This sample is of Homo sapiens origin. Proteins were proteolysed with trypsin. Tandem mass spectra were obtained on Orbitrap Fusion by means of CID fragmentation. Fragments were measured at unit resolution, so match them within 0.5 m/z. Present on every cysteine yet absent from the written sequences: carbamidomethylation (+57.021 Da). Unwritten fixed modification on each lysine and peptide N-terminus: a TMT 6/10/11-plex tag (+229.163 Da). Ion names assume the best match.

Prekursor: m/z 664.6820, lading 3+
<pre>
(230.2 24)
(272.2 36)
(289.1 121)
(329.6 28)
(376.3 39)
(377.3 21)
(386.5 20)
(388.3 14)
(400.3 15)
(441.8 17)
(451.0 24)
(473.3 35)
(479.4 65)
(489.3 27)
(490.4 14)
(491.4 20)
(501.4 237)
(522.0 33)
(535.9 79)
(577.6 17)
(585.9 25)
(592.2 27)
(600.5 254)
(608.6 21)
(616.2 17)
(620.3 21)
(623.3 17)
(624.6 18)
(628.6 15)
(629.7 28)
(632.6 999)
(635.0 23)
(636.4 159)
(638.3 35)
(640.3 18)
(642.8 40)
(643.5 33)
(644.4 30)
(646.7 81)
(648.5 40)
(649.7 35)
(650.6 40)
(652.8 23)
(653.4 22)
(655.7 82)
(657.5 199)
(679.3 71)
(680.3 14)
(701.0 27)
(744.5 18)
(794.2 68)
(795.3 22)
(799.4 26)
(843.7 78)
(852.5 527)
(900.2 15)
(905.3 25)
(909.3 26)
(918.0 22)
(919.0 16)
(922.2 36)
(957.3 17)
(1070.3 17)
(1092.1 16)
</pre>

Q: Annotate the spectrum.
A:
| m/z | ion |
|---|---|
| 272.2 | y2-NH3 |
| 289.1 | y2 |
| 473.3 | b2 |
| 535.9 | b8++ |
| 592.2 | y5 |
| 657.5 | b10++ |
| 679.3 | y6 |
| 680.3 | y6 isotope |
| 701.0 | b11++ |
| 794.2 | y7 |
| 795.3 | y7 isotope |
| 799.4 | b5 |
| 852.5 | b14++ |
| 905.3 | y8-NH3 |
| 909.3 | b15++ |

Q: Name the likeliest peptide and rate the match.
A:
1. RSNVLTGLQDSSTDNR | confident